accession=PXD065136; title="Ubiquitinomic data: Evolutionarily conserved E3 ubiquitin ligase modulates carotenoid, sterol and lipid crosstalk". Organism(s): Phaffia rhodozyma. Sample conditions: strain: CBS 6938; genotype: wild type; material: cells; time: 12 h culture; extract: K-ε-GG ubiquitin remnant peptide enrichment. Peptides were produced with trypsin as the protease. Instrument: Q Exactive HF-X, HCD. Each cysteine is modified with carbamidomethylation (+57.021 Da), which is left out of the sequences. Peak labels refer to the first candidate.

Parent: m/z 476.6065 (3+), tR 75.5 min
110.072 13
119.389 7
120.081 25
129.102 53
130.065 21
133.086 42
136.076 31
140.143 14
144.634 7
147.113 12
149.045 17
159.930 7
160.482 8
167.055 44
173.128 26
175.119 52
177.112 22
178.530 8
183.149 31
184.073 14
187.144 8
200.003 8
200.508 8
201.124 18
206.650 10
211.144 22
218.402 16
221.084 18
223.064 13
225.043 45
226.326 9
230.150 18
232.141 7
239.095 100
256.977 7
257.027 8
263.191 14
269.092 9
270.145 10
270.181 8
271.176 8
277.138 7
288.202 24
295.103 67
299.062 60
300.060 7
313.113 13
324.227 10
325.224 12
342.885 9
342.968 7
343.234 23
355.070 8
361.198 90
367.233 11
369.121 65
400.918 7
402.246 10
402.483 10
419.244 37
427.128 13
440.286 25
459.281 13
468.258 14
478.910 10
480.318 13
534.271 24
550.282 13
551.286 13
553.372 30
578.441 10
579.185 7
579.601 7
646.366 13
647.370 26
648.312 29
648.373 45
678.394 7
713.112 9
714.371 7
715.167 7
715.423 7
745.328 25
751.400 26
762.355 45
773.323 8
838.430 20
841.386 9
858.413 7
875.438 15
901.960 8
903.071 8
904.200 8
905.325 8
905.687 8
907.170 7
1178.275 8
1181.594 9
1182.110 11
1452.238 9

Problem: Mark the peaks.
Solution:
175.119: y1
762.355: y6
419.244: y3
553.372: b5
648.312: y5
440.286: b4
745.328: y6-NH3
288.202: y2
534.271: y4
343.234: b3
230.150: b2
875.438: y7
325.224: b3-H2O
271.176: y2-NH3
858.413: y7-NH3

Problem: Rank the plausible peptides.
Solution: {"TKLPILNNDMIR": "firm, 99%"}

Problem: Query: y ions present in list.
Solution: y1, y2, y3, y4, y5, y6 and y7.

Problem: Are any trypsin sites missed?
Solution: Missed cleavages: 1; C-terminal to K2.